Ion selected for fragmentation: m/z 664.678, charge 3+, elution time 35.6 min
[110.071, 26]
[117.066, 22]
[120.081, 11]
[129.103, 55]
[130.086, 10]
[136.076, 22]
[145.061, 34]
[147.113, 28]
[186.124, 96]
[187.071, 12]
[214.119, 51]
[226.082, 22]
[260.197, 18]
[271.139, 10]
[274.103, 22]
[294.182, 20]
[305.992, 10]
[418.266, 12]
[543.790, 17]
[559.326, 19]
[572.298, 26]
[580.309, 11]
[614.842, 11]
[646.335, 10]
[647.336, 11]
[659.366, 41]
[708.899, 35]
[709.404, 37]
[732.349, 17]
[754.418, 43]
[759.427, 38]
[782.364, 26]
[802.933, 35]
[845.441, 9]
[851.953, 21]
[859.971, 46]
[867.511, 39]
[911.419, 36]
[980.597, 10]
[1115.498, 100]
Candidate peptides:
1) SGENSTVAEHLIAQHSAIK (99%)
Mods: none
Cleavages seen: 13 of 18
Measured neutral mass: 1991.012 Da
Peaks accounted for: 110.071 imm(H); 117.066 a2; 129.103 y1-H2O; 130.086 y1-NH3; 145.061 b2; 147.113 y1; 187.071 internal GE; 260.197 y2; 274.103 b3; 418.266 y4; 559.326 y10++; 614.842 y11-H2O++; 659.366 y12++; 708.899 y13++; 709.404 y13++ iso1; 754.418 y7; 759.427 y14++; 802.933 y15++; 859.971 y16++; 867.511 y8; 980.597 y9

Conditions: Species: Homo sapiens. Ion dissociation was performed by HCD.